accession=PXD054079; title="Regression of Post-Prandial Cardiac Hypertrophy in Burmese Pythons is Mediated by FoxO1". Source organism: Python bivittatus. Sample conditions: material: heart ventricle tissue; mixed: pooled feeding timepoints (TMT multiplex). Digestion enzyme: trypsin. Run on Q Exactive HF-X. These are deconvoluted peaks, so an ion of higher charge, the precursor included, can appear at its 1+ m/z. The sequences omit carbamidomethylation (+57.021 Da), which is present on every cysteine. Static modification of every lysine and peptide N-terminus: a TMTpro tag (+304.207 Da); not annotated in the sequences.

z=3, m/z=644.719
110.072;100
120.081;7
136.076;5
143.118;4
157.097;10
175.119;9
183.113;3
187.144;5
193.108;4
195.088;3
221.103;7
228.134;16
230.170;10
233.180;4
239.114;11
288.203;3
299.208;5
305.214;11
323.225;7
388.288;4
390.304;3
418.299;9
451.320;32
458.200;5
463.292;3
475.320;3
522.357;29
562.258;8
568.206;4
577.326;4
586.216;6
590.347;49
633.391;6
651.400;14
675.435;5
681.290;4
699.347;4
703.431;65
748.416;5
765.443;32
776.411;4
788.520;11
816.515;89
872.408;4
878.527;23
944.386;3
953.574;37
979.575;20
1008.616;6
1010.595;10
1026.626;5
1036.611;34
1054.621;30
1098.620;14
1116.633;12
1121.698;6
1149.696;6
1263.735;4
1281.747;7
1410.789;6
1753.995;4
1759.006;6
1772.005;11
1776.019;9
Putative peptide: LGDLIHTLNEAK (99%)
Chemical formula: C74[13C]14H148N18[15N]4O25; Matched intensity: 79%; Cleavages seen: 11 of 11; Observed mass: 1931.135 Da; Specificity: one end was not made by the enzyme
Fragment assignments:
- 110.07: immonium H
- 816.52: b5
- 703.43: b4
- 590.35: b3
- 953.57: b6
- 1036.61: b7-H2O
- 451.32: y1
- 765.44: y4
- 1054.62: b7
- 522.36: y2
- 878.53: y5
- 979.58: y6
- 228.13: internal LN
- 651.40: y3
- 1098.62: y7-H2O
- 1116.63: y7
- 788.52: a5
- 305.21: cleaved tag
- 239.11: internal HT
- 418.30: b1
- 1281.75: b9
- 221.10: internal HT-H2O
- 1410.79: b10
- 1149.70: b8-H2O
- 633.39: y3-H2O
- 1026.63: a7
- 748.42: y4-NH3
- 675.44: a4
- 1263.74: b9-H2O
- 390.30: a1
- 475.32: b2